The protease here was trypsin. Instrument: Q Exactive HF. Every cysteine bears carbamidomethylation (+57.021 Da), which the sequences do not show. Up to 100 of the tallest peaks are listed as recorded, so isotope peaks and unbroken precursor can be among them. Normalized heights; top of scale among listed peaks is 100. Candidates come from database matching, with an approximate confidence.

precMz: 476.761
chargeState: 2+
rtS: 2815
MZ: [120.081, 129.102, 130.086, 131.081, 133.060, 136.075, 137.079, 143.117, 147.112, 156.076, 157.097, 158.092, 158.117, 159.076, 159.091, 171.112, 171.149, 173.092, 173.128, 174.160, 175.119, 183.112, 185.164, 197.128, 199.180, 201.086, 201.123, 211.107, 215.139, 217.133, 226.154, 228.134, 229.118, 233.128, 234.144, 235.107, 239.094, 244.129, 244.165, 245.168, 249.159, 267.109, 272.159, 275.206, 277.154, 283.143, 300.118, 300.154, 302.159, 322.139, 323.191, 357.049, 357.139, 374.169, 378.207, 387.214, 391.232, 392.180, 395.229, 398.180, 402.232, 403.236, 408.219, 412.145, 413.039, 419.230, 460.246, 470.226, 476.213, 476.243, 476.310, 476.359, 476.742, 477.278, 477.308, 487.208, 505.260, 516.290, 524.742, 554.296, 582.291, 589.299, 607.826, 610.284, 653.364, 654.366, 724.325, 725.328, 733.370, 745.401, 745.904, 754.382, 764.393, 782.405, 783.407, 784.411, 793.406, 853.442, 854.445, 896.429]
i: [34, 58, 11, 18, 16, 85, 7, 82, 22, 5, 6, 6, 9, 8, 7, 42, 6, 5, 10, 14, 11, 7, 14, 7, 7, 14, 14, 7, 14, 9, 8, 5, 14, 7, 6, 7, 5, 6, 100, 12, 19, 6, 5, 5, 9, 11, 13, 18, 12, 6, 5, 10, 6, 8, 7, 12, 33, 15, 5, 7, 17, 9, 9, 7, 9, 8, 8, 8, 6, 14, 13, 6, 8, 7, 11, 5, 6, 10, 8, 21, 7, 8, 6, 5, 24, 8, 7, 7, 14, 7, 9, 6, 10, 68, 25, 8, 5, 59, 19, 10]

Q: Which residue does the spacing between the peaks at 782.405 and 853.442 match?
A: The match is alanine (A): gap 71.037, residue mass 71.037.

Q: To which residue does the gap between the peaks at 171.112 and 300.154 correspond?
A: Measured gap 129.042 versus residue mass 129.043: a match to glutamate (E).

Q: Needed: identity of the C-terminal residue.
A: That is lysine (K).

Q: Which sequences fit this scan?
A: VAEVYFPK, confident

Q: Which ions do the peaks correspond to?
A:
ion	m/z
y2+	244.165
imm Y	136.075
a2+	143.117
y6+	782.405
y7+	853.442
y1-H2O+	129.102
b2+	171.112
imm F	120.081
y3+	391.232
y6+ isotope	783.407
y5+	653.364
y1+	147.112
y4+	554.296
y7+ isotope	854.445
b3+	300.154
internal-EVY	392.180
internal-EV-CO	201.123
internal-AE	201.086
internal-EV	229.118
y2+ isotope	245.168
y1-NH3+	130.086
y6-H2O+	764.393
y5+ isotope	654.366
y2-H2O+	226.154
internal-EVY-H2O	374.169
y6+ 2nd isotope	784.411
internal-EV-H2O	211.107
imm Y isotope	137.079
internal-AE-CO	173.092
a3+	272.159

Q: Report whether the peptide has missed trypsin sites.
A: Missed sites: 0.

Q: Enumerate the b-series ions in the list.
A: b2 and b3.

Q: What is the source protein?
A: Msb2p (MSB2, A0A1D8PGF8), residues 1211 to 1218.